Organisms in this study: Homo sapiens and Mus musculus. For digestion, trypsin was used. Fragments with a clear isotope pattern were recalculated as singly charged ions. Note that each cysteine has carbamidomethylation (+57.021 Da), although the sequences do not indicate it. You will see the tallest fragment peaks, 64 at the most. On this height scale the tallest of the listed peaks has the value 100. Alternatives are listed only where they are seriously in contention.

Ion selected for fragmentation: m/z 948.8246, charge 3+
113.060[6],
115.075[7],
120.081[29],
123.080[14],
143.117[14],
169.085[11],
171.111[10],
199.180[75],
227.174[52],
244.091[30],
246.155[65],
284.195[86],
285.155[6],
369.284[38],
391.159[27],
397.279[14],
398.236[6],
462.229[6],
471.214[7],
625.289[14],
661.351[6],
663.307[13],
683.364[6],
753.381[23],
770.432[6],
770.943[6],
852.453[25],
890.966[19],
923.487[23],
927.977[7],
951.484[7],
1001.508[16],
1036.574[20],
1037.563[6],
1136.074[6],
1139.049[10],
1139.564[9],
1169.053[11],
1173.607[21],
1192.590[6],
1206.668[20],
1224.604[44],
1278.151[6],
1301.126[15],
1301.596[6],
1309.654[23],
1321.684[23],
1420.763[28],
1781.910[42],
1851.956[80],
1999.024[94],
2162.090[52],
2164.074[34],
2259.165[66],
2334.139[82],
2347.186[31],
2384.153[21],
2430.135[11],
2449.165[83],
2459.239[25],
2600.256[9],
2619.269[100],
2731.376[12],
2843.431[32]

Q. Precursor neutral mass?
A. 2843.452 Da. Working: subtract the proton mass 1.00728 from the m/z, then multiply by 3.

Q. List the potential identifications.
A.
  IIGINGDYFANM[Oxidation]VVDAVLAVKYTDAR - almost certain, 99%

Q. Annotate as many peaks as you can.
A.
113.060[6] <?>,
115.075[7] <?>,
120.081[29] <F immonium>,
123.080[14] <?>,
143.117[14] <internal IG-CO>,
169.085[11] <?>,
171.111[10] <internal IG>,
199.180[75] <a2>,
227.174[52] <b2>,
244.091[30] <?>,
246.155[65] <y2>,
284.195[86] <b3>,
285.155[6] <internal GIN>,
369.284[38] <a4>,
391.159[27] <?>,
397.279[14] <b4>,
398.236[6] <internal IGIN>,
462.229[6] <y4>,
471.214[7] <?>,
625.289[14] <y5>,
661.351[6] <y12²⁺>,
663.307[13] <?>,
683.364[6] <b7>,
753.381[23] <y6>,
770.432[6] <?>,
770.943[6] <?>,
852.453[25] <y7>,
890.966[19] <y16²⁺>,
923.487[23] <y8>,
927.977[7] <?>,
951.484[7] <?>,
1001.508[16] <?>,
1036.574[20] <y9>,
1037.563[6] <?>,
1136.074[6] <?>,
1139.049[10] <y20²⁺>,
1139.564[9] <?>,
1169.053[11] <?>,
1173.607[21] <?>,
1192.590[6] <y22-CH4SO²⁺>,
1206.668[20] <y11>,
1224.604[44] <y22²⁺>,
1278.151[6] <?>,
1301.126[15] <y24-NH3²⁺>,
1301.596[6] <?>,
1309.654[23] <y24²⁺>,
1321.684[23] <?>,
1420.763[28] <y13>,
1781.910[42] <?>,
1851.956[80] <y17>,
1999.024[94] <y18>,
2162.090[52] <y19>,
2164.074[34] <?>,
2259.165[66] <?>,
2334.139[82] <y21>,
2347.186[31] <?>,
2384.153[21] <?>,
2430.135[11] <y22-H2O>,
2449.165[83] <?>,
2459.239[25] <?>,
2600.256[9] <y24-H2O>,
2619.269[100] <?>,
2731.376[12] <y25>,
2843.431[32] <?>

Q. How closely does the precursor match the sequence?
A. The theoretical value, m/z 948.8249, yields a relative error of -0.3 ppm.